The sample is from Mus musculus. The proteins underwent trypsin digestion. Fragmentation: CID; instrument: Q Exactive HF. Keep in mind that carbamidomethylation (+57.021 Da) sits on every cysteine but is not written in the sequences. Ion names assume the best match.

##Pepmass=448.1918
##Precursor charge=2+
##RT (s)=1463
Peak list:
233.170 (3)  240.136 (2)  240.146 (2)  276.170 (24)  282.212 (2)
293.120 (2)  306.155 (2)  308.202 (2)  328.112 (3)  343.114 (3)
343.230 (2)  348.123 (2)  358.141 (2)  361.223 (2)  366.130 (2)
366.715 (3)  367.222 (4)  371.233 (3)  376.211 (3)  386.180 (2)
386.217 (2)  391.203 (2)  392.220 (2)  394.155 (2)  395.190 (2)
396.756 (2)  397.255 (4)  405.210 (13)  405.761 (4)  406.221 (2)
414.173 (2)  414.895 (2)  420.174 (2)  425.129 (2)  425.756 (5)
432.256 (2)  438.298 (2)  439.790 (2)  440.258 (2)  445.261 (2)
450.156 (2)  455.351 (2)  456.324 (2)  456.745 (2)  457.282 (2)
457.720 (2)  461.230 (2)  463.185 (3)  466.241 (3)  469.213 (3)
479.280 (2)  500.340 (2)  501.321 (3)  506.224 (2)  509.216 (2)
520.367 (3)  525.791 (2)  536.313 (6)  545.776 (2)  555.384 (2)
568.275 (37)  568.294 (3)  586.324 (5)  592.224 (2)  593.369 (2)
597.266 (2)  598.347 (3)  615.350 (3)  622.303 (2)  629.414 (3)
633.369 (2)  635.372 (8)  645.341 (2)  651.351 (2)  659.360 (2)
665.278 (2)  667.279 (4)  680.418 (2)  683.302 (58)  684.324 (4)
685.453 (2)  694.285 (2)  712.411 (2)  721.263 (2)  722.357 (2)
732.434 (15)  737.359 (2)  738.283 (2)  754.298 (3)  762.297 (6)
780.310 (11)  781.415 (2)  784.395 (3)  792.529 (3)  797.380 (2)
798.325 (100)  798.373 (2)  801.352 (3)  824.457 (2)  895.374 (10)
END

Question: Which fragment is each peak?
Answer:
- 276.170: y2
- 328.112: b3
- 405.210: y3
- 568.275: y4
- 665.278: y5-18
- 683.302: y5
- 721.263: b6
- 780.310: y6-18
- 798.325: y6
- 895.374: precursor

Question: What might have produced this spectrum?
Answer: PDDYETR
Est. probability: 0.99

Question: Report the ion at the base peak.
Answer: m/z 798.325 represents y6, namely the last 6 residues (DDYETR), charge 1+.

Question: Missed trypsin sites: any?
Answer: Missed cleavages: none.